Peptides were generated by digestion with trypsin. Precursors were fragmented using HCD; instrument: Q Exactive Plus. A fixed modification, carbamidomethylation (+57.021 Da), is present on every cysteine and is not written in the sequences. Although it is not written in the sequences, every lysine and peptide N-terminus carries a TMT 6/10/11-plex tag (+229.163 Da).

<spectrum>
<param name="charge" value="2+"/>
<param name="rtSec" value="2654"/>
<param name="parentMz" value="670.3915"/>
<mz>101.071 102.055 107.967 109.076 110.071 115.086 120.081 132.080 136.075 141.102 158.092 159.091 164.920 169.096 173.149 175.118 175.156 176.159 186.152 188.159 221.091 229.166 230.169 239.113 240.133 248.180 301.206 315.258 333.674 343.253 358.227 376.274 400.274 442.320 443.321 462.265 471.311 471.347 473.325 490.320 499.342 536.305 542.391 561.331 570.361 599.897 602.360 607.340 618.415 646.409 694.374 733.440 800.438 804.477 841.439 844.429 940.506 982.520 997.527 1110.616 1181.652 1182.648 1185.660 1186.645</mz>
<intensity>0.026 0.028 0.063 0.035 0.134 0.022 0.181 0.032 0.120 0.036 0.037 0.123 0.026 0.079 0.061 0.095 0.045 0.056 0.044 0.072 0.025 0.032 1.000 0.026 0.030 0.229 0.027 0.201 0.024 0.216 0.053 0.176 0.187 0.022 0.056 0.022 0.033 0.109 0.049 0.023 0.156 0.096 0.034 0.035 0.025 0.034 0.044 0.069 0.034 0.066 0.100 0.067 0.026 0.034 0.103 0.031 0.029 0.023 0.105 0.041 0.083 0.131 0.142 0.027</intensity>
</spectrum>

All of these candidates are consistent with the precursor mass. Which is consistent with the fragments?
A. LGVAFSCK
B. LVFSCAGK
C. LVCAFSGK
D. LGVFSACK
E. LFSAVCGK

D, which is LGVFSACK.

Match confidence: 99%
Assignments: y1 at 376.274 | y2 at 536.305 | y3 at 607.340 | y4 at 694.374 | y5 at 841.439 | y6 at 940.506 | y7 at 997.527 | b1 at 343.253 | b2 at 400.274 | b3 at 499.342 | b4 at 646.409 | b5 at 733.440 | b6 at 804.477 | a1 at 315.258 | a3 at 471.347 | a4 at 618.415 | Imm-F at 120.081 | tag ion at 230.169